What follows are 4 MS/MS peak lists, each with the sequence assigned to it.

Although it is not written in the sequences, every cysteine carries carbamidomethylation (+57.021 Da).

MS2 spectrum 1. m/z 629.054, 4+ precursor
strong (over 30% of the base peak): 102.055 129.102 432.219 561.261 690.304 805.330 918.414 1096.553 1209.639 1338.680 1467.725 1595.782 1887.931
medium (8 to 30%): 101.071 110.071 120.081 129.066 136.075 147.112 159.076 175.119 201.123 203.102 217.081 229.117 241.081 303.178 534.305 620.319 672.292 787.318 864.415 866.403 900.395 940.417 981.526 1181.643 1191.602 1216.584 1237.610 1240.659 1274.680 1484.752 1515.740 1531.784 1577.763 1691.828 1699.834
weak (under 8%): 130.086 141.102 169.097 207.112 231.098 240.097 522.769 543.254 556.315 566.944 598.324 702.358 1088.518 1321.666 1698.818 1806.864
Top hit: KKM(+15.99)QAHIQDLEEQLDEEEGAR
Est. probability: 99%
Could also be: nothing close
Fragment assignments: imm. Q (101.071), imm. E (102.055), imm. H (110.071), int GA (129.066), b2(2+) (129.102), y1 (175.119), int DL-CO (201.123), int DL (229.117), y3 (303.178), y4 (432.219), y5-H2O (543.254), y5 (561.261), y6-H2O (672.292), y6 (690.304), y7-H2O (787.318), y7 (805.330), y8 (918.414), b8 (981.526), b9 (1096.553), a10 (1181.643), b10 (1209.639), b11-CH4SO (1274.680), b11-NH3 (1321.666), b11 (1338.680), b12 (1467.725), b13-CH4SO (1531.784), b13-H2O (1577.763), b13 (1595.782), b14-NH3 (1691.828), b15-NH3 (1806.864)

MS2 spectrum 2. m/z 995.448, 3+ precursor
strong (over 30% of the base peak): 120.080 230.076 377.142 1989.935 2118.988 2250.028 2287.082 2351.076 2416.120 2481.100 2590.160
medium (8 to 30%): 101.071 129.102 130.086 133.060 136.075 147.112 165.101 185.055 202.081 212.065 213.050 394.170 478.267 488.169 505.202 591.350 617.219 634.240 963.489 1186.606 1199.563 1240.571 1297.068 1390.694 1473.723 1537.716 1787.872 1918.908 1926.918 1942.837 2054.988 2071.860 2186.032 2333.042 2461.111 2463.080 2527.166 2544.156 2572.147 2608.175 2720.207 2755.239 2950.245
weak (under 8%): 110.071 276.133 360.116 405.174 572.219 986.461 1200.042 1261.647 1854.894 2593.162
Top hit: DNFQETMEAMHIM(+15.99)GFSHEEILSMLK
Est. probability: 95%
Could also be: nothing close
Fragment assignments: imm. Q (101.071), imm. H (110.071), imm. F (120.080), y1-H2O (129.102), y1-NH3 (130.086), y1 (147.112), a2 (202.081), b2-H2O (212.065), b2-NH3 (213.050), b2 (230.076), int FQ (276.133), b3-NH3 (360.116), b3 (377.142), int FQE (405.174), y4 (478.267), b4-NH3 (488.169), b4 (505.202), y5 (591.350), b5-NH3 (617.219), b5 (634.240), y10 (1186.606), y21(2+) (1240.571), y12 (1390.694), y13-CH4SO (1473.723), y13 (1537.716), y15 (1787.872), y16-CH4SO (1854.894), y16 (1918.908), y17 (1989.935), y18-CH4SO (2054.988), y18 (2118.988), y19-CH4SO (2186.032), y19 (2250.028), y20-CH4SO (2287.082), y20 (2351.076), y21-CH4SO (2416.120), y21-NH3 (2463.080), y22-CH4SO (2544.156), y22-H2O (2590.160), y22 (2608.175), y23 (2755.239)

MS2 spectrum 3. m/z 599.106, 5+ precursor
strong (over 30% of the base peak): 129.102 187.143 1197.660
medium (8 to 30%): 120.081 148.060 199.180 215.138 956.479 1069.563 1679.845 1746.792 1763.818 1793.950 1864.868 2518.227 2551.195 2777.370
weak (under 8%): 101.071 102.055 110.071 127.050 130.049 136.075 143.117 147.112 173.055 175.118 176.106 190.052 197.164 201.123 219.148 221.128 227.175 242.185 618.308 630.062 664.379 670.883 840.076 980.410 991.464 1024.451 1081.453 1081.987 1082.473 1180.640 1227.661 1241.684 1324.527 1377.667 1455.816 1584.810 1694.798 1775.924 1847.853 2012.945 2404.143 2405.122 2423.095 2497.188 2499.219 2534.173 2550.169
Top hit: TLLIKTVETRDGQVINETSQHHDDLE
Est. probability: 90%
Could also be: nothing close
Fragment assignments: imm. Q (101.071), imm. E (102.055), imm. H (110.071), y1-H2O (130.049), y1 (148.060), a2 (187.143), b2 (215.138), b12(2+) (664.379), y8 (980.410), y9 (1081.453), y9 iso1 (1082.473), y11 (1324.527), b13 (1455.816), y21 (2423.095), y22-NH3 (2534.173), y22 (2551.195), y24 (2777.370)

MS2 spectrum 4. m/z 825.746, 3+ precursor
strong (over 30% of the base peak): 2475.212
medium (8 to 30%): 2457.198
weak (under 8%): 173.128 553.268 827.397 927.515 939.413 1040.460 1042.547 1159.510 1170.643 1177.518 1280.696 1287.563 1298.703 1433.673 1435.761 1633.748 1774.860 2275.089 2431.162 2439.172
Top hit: TVATGRDIIDKQHTEQEASYGR
Est. probability: 90%
Could also be: nothing close
Fragment assignments: a2 (173.128), y5 (553.268), b9 (927.515), y8 (939.413), y9 (1040.460), b10 (1042.547), y10-H2O (1159.510), b11 (1170.643), y10 (1177.518), b12-H2O (1280.696), y11-H2O (1287.563), b12 (1298.703), y12 (1433.673), b13 (1435.761), y15 (1774.860), y20 (2275.089), parent (2475.212)

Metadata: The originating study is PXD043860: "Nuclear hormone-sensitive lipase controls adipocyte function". The origin of the sample is Homo sapiens. enzyme=trypsin. For these measurements the instrument was Q Exactive. Note that fragments of known charge are reported as if singly charged.